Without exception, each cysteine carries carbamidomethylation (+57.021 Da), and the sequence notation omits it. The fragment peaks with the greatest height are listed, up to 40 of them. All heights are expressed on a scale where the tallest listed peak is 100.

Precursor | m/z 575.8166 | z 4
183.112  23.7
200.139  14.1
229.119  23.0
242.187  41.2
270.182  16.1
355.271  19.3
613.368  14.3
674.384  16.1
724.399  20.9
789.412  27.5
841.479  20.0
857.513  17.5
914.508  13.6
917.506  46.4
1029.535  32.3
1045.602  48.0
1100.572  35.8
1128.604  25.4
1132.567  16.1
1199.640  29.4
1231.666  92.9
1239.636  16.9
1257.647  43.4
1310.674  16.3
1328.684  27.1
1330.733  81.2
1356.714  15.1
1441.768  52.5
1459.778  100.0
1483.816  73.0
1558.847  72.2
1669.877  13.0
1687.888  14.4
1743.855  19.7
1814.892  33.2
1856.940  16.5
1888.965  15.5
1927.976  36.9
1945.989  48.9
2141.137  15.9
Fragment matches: 229.119 = internal-EV; 242.187 = b2; 355.271 = b3; 613.368 = b7; 674.384 = y6; 724.399 = b8-H2O; 789.412 = y7; 841.479 = b9; 917.506 = y8; 1045.602 = y9; 1231.666 = y11; 1330.733 = y12; 1441.768 = y13-H2O; 1459.778 = y13; 1558.847 = y14; 1669.877 = y15-H2O; 1687.888 = y15; 1888.965 = y18; 1927.976 = y19-H2O; 1945.989 = y19
Leading candidate: LKIGGGSEVEVGEKKDRVTDAL, 99%
Modifications: none
Molecular formula: C98H170N28O35
Calculated monoisotopic mass: 2299.2383 Da
Error: -0.5 ppm
Intensity explained: 62%
Bonds covered: 12 of 21
Neutral mass: 2299.237 Da

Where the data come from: Species sampled: Caenorhabditis elegans. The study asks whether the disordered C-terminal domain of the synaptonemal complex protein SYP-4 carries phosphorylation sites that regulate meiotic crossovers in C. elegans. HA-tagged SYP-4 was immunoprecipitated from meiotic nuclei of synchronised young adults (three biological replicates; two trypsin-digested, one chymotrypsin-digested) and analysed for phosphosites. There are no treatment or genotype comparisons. Experimental condition: strain: syp-4::ha(ie29); gfp::cosa-1(meIs8); genotype: HA-tagged SYP-4, GFP-tagged COSA-1; material: meiotic nuclei from germline; time: young adult (48 hours after L1); medium: peptone-enriched nematode growth medium with E. coli OP50; treatment: bait: anti-HA antibody (SYP-4::HA); extract: anti-HA immunoprecipitation, in-gel digestion. The peptides come from proteins digested with chymotrypsin.